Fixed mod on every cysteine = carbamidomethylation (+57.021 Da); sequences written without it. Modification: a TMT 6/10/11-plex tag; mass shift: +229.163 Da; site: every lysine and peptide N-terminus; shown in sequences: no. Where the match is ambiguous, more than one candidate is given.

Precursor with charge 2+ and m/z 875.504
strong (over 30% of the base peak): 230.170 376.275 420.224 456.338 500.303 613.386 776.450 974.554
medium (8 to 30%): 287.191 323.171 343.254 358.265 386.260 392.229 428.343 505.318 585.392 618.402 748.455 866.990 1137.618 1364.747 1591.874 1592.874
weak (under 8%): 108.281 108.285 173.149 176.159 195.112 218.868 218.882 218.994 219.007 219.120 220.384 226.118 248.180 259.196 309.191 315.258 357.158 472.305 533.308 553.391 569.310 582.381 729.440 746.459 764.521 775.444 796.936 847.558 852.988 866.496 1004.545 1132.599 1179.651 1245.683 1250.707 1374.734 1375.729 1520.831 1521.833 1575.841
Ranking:
* GVNIYPMQIEK: 0.99
Mods: only the fixed ones | Elemental formula: C74[13C]8H134N16[15N]2O21S | Calculated monoisotopic mass: 1748.9901 Da | Bond coverage: 9 of 10 | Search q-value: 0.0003 | Observed mass: 1748.993 Da | Residues whose order the peaks leave open: P6-M7
Fragment matches: 974.55 is y_6, 776.45 is b_5, 230.17 is tag ion, 613.39 is b_4, 376.28 is y_1, 500.30 is b_3, 1137.62 is y_7, 386.26 is b_2, 585.39 is a_4, 505.32 is y_2, 866.99 is precursor-NH3²⁺, 358.27 is a_2, 287.19 is b_1, 618.40 is y_3, 748.46 is a_5, 1364.75 is y_9, 1132.60 is b_8, 746.46 is y_4, 1375.73 is b_10 13C, 1374.73 is b_10, 1250.71 is y_8, 357.16 is int. PMQ, 866.50 is precursor-H2O²⁺, 1004.55 is b_7, 1245.68 is b_9, 569.31 is y_7²⁺, 259.20 is a_1, 472.31 is a_3, 729.44 is y_4-NH3

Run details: Organism: Oceanidesulfovibrio marinus. The peptides result from digestion with trypsin. Setup: Q Exactive Plus, HCD.